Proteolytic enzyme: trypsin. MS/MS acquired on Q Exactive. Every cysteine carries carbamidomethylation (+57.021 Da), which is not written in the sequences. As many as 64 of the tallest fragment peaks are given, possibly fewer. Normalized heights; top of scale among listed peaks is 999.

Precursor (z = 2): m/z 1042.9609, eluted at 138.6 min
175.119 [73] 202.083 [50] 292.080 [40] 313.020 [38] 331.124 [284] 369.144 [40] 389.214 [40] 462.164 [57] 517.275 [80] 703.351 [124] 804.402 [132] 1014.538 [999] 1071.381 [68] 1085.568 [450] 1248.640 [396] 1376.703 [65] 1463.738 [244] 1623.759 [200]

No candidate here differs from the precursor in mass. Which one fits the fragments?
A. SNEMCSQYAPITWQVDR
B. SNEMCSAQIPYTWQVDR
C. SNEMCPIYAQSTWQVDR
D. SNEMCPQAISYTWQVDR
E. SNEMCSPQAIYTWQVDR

Choice A, SNEMCSQYAPITWQVDR.

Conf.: secure
What each peak is: [(1014.538, "y8"), (1085.568, "y9"), (1248.640, "y10"), (331.124, "b3"), (1463.738, "y12"), (1623.759, "y13"), (804.402, "y6"), (703.351, "y5"), (517.275, "y4"), (175.119, "y1"), (1071.381, "b9"), (1376.703, "y11"), (462.164, "b4"), (202.083, "b2"), (292.080, "internal-MC"), (389.214, "y3")]